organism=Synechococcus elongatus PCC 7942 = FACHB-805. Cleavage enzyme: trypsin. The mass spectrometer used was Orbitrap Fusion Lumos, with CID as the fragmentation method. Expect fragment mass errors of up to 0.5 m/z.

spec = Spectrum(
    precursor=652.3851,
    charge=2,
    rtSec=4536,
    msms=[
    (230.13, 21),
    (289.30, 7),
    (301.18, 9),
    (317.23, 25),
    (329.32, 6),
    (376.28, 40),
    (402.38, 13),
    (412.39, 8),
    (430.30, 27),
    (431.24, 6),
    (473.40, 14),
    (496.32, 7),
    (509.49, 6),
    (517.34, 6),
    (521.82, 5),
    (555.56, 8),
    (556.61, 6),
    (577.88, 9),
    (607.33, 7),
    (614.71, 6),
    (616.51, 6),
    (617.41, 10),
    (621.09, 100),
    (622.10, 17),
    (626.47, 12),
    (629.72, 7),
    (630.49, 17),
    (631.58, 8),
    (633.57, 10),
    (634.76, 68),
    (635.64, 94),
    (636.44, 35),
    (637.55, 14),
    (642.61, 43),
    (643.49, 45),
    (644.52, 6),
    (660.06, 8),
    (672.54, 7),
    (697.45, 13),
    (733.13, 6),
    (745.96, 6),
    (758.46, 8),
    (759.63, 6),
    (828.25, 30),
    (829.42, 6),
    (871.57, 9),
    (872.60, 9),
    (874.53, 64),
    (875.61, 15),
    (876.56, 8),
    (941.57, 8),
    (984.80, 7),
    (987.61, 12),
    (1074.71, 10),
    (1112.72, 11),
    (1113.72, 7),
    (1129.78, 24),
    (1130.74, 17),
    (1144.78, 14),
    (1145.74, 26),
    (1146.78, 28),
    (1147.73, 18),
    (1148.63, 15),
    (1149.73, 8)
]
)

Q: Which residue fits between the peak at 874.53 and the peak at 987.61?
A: Taking the difference yields 113.08, in agreement with leucine or isoleucine (L/I), residue mass 113.08.

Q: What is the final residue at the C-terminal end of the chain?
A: R, that is, arginine.

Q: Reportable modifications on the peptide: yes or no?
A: Yes, the peptide is modified: a TMT 6/10/11-plex tag on the N-terminus.

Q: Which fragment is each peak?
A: y5 = 607.33, y8 +PVA = 874.53, y9 +L = 987.61, b1 +[TMT6plex]-S = 317.23, b2 +L = 430.30, b4 +PV = 626.47, b5 +A = 697.45, b7 +ML = 941.57, b9 +TS = 1129.78, b2-H2O = 412.39, b3-H2O = 509.49, a1 = 289.30, a2 = 402.38, prec-H2O(2+) = 643.49, b2 iso1 = 431.24, y8 iso1 = 875.61, b9 iso1 = 1130.74

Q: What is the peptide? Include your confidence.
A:
#1 [TMT6plex]-SLPVAMLTSR | 0.99